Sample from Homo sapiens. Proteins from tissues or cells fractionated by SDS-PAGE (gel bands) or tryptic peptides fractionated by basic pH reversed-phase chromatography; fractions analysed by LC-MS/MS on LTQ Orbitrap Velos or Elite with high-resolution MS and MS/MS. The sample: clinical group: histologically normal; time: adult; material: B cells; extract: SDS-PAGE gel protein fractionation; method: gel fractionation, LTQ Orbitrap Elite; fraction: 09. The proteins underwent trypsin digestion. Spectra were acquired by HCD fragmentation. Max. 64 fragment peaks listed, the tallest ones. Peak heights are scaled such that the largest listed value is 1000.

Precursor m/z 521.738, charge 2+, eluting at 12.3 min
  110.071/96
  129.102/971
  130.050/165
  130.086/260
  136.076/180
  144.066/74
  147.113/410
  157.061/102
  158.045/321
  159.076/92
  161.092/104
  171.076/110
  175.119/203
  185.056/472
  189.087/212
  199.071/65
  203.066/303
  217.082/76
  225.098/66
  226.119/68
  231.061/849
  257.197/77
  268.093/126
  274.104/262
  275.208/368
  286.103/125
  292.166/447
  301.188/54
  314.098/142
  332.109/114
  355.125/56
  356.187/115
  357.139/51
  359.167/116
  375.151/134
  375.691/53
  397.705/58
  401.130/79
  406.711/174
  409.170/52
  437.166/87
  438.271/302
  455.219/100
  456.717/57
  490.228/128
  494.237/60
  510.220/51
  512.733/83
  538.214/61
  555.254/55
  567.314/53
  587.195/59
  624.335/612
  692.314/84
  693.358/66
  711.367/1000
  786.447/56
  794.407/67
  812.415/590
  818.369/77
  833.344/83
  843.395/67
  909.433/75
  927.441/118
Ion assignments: 711.367 y6, 129.102 y1-H2O, 231.061 b2, 624.335 y5, 812.415 y7, 292.166 internal YK, 147.113 y1, 275.208 y2, 203.066 a2, 438.271 y3, 274.104 internal SGE, 130.086 y1-NH3, 189.087 internal TS, 136.076 immonium Y, 406.711 y7++, 314.098 b3-H2O, 375.151 internal TSGE, 927.441 y8, 356.187 y6++, 332.109 b3, 171.076 internal TS-H2O, 161.092 internal TS-CO, 455.219 y8-H2O++, 437.166 internal SGEY, 512.733 parent-H2O++, 401.130 b4-H2O, 257.197 y2-H2O, 217.082 internal DT, 909.433 y8-H2O, 794.407 y7-H2O, 693.358 y6-H2O, 199.071 internal DT-H2O, 587.195 b6-H2O, 397.705 y7-H2O++, 567.314 y4
Candidate: N[Deamidated]DTSGEYKK
Posterior probability: 0.99
Next best: none
Source protein: Annexin A6 (ANXA6, P08133)
Residues: 307-315
Protein's organism: Homo sapiens
Measured neutral mass: 1041.461 Da